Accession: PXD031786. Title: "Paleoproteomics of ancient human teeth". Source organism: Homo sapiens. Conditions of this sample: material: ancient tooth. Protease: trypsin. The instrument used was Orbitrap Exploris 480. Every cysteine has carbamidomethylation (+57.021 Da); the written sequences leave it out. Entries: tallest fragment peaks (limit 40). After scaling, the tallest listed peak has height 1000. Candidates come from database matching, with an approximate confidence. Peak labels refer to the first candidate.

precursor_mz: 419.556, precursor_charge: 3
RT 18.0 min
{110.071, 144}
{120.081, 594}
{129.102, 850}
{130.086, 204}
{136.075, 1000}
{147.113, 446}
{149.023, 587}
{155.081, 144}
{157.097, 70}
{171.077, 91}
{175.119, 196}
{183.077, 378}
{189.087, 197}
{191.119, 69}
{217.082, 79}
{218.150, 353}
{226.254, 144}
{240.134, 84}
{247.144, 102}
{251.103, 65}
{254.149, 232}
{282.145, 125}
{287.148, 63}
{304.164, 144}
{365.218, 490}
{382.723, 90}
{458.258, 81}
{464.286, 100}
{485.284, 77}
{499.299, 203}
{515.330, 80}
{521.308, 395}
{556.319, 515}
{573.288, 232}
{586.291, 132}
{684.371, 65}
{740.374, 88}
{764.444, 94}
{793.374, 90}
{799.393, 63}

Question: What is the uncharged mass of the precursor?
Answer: 1255.646 Da. Working: subtract the proton mass 1.00728 from the m/z, then multiply by 3.

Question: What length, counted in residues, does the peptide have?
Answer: Number of residues: 11.

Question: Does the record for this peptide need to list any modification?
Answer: Yes. On the peptide: deamidation on Q2.

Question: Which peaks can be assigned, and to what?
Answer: 147.113 -> y1 | 218.150 -> y2 | 365.218 -> y3 | 464.286 -> y4 | 521.308 -> y5 | 684.371 -> y6 | 799.393 -> y7 | 217.082 -> b2 | 458.258 -> b4 | 573.288 -> b5 | 287.148 -> b5²⁺ | 793.374 -> b7 | 129.102 -> y1-H2O | 130.086 -> y1-NH3 | 189.087 -> a2 | 157.097 -> GV internal | 247.144 -> VF internal | 304.164 -> GVF internal | 120.081 -> immonium F | 136.075 -> immonium Y

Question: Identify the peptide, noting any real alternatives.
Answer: SQ[Deamidated]KIDYGVFAK - 98%